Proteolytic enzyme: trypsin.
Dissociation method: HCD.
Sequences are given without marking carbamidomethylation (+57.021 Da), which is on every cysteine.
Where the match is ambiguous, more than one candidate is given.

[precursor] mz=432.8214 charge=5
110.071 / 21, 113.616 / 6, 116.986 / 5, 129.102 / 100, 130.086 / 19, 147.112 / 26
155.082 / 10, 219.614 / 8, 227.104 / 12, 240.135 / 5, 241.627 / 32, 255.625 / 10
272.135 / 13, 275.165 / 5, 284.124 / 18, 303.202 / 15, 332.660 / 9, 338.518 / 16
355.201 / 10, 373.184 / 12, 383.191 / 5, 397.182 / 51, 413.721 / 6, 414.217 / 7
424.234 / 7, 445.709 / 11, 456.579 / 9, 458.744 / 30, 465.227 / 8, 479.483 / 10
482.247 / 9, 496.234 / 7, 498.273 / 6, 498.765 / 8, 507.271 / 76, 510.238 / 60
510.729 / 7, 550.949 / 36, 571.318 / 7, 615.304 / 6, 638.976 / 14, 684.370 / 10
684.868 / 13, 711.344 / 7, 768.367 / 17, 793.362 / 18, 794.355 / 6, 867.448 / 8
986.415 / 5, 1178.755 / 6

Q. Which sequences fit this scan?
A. RDTHPGEPEKPPRSSAN(+0.98)GVK
Confidence in the match: probable
Other possibilities: none in contention

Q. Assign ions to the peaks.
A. {"110.071": "imm(H)", "129.102": "y1-H2O", "130.086": "y1-NH3", "147.112": "y1", "155.082": "int. PG", "227.104": "int. EP", "255.625": "b4^2+", "272.135": "b2", "284.124": "int. PGE", "303.202": "y3", "332.660": "b6^2+", "338.518": "y10^3+", "373.184": "b3", "383.191": "b10^3+", "397.182": "b7^2+", "424.234": "y12^3+", "445.709": "b8^2+", "456.579": "y13^3+", "458.744": "y9^2+", "482.247": "a4", "498.273": "y10-H2O^2+", "498.765": "y10-NH3^2+", "507.271": "y10^2+", "510.238": "b4", "550.949": "y16^3+", "571.318": "y11^2+", "638.976": "b18^3+", "684.370": "y13^2+", "684.868": "y13^2+ 13C", "793.362": "b7"}

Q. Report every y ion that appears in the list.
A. y1, y3, y9, y10, y11, y12, y13 and y16.

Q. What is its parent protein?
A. Myelin expression factor 2 (Myef2, Q8C854, Mus musculus), residues 25 to 44.